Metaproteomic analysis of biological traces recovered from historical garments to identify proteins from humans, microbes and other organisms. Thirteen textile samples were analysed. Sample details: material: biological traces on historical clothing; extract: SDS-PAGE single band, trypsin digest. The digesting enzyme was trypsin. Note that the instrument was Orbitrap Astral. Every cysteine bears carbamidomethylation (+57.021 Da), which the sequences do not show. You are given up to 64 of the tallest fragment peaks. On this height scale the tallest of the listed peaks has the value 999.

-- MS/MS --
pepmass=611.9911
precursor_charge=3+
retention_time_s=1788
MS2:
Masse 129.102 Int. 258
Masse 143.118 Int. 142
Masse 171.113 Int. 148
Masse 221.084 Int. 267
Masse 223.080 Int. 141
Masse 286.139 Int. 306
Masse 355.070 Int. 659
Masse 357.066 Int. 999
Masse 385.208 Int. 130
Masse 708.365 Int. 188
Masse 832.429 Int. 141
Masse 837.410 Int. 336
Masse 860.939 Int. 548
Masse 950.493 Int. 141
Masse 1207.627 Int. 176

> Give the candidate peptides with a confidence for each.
{"IGDVIEEKIESIEFGR": 0.99}

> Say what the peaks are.
143.118	a2
171.113	b2
286.139	b3
385.208	b4
708.365	y6
832.429	y14(2+)
837.410	y7
860.939	y15(2+)
950.493	y8
1207.627	y10

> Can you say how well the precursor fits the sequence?
Theoretical m/z 611.9913; mass error -0.3 ppm.

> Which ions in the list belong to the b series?
b2, b3 and b4.

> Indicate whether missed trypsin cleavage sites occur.
Yes: after K8 (1 in all).

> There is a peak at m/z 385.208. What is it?
m/z 385.208 corresponds to b4, i.e. the first 4 residues (IGDV), charge 1+.